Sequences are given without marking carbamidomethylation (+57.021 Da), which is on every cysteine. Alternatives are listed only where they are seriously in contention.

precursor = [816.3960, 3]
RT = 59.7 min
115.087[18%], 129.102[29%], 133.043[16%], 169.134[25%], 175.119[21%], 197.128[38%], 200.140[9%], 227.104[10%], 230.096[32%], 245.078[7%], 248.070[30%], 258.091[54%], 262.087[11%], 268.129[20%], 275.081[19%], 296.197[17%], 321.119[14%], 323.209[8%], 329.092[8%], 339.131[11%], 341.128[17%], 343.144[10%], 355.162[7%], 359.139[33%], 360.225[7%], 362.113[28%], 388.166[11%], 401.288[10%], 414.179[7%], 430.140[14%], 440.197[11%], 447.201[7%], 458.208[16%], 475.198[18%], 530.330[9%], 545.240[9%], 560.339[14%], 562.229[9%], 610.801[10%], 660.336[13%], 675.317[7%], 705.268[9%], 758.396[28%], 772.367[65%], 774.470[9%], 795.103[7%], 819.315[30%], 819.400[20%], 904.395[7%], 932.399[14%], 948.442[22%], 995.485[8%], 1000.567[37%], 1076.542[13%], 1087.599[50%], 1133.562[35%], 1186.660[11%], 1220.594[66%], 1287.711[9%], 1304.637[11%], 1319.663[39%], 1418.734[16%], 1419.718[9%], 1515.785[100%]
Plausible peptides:
- PCTVSCNIPVVSGKECEEIIR (99%)
Matched intensity: 66% | Protein's organism: Homo sapiens
Marked peaks:
mz,ion
133.04,imm. C(cam)
169.13,int(PV-CO)
175.12,y(1)
197.13,int(PV)
230.10,a(2)
248.07,int(SC)
258.09,b(2)
262.09,int(CT)
275.08,int(CN)
296.20,int(PVV)
341.13,b(3)-H2O
359.14,b(3)
362.11,int(SCN)
388.17,int(CNI)
401.29,y(3)
440.20,b(4)-H2O
458.21,b(4)
475.20,int(SCNI)
530.33,y(4)
545.24,b(5)
610.80,y(10) 2+
660.34,y(11) 2+
705.27,b(6)
758.40,y(13) 2+
819.32,b(7)
819.40,y(6)
932.40,b(8)
948.44,y(7)
995.49,y(17) 2+
1076.54,y(8)
1133.56,y(9)
1220.59,y(10)
1319.66,y(11)
1418.73,y(12)
1515.79,y(13)

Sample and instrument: This sample is of Homo sapiens origin. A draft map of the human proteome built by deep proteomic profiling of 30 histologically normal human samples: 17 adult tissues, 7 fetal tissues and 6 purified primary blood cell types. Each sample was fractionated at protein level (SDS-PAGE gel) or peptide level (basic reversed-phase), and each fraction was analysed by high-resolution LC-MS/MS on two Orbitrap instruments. Recorded for this sample: clinical group: histologically normal; time: adult; material: gallbladder; extract: basic reversed-phase peptide fractionation; method: basic reversed-phase fractionation, LTQ Orbitrap Elite; fraction: 06. Precursors were fragmented using HCD.